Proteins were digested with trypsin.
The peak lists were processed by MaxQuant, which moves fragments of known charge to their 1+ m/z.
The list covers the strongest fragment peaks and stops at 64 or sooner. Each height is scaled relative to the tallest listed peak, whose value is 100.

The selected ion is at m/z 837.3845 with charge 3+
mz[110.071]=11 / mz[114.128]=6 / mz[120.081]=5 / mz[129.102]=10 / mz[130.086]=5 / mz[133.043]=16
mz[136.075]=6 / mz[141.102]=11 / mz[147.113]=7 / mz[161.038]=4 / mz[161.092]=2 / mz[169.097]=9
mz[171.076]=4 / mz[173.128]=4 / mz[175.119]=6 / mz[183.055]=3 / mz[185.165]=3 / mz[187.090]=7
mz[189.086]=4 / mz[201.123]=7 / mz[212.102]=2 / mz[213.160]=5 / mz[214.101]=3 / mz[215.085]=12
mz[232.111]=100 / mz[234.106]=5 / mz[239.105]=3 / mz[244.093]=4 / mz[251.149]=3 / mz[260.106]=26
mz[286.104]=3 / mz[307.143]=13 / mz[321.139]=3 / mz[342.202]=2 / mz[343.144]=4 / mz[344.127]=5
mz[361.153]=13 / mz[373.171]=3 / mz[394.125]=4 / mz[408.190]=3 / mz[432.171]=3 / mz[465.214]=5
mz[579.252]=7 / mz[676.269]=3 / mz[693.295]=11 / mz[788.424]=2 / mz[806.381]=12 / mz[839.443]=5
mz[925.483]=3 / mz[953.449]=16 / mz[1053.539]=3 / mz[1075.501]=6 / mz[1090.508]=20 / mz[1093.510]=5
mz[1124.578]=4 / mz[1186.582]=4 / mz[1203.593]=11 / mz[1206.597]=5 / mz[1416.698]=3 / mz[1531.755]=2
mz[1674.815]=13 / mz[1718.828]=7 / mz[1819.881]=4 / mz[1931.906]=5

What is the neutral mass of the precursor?
With 1.00728 as the proton mass, (m/z − 1.00728) × 3 = 2509.132 Da.

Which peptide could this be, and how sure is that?
C[Carbamidomethyl]VTSDQTSTNNVLHFLNNGTC[Carbamidomethyl]K, 0.99

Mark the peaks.
  110.071 H immonium
  120.081 F immonium
  129.102 y1-H2O
  130.086 y1-NH3
  133.043 a1
  147.113 y1
  161.092 int(TS-CO)
  171.076 int(TS-H2O)
  173.128 int(VT-CO)
  185.165 int(VL-CO)
  189.086 int(TS)
  201.123 int(VT)
  213.160 int(VL)
  232.111 a2
  244.093 int(DQ)
  251.149 int(LH)
  260.106 b2
  307.143 y2
  343.144 b3-H2O
  361.153 b3
  408.190 y3
  432.171 int(TSDQ)
  465.214 y4
  579.252 y5
  676.269 y6-NH3
  693.295 y6
  806.381 y7
  953.449 y8
  1075.501 y19++
  1090.508 y9
  1203.593 y10
  1416.698 y12
  1718.828 y15
  1819.881 y16